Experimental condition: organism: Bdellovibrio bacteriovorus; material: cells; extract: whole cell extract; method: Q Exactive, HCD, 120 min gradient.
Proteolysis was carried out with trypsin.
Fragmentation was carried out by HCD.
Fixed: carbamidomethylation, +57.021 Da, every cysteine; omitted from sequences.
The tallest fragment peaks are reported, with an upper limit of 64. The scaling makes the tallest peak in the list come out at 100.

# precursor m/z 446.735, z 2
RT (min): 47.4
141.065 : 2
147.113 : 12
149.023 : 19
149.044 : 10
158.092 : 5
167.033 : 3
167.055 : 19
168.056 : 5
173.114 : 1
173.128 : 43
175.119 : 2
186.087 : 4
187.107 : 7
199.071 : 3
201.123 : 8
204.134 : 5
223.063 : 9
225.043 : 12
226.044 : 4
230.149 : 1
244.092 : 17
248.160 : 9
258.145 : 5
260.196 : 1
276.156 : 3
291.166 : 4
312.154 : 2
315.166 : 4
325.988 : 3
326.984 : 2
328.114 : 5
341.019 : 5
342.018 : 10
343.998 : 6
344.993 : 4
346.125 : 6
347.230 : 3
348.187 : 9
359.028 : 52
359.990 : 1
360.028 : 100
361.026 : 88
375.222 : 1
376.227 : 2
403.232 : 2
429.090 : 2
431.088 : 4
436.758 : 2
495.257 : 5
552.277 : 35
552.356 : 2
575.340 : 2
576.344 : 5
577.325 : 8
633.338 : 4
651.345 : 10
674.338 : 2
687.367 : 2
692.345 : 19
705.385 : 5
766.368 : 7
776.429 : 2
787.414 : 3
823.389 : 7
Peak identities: 147.113: y1 +K, 248.160: y2 +T, 347.230: y3 +V, 577.325: y5 +TE, 692.345: y6 +D, 201.123: b2 +SL, 230.149: y2-H2O, 674.338: y6-H2O, 787.414: y7-H2O, 173.128: a2
Interpretation: SLDTEVTK, high, 99%
PTMs: none; Molecular formula: C37H65N9O16; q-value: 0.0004; Taxon: Bdellovibrio bacteriovorus
Looks chimeric with: AGDVGFGSGK, charge 2, m/z 447.72; its peaks: 204.134: y2, 244.092: b3, 291.166: y3, 348.187: y4, 495.257: y5, 552.277: y6, 651.345: y7, 766.368: y8, 823.389: y9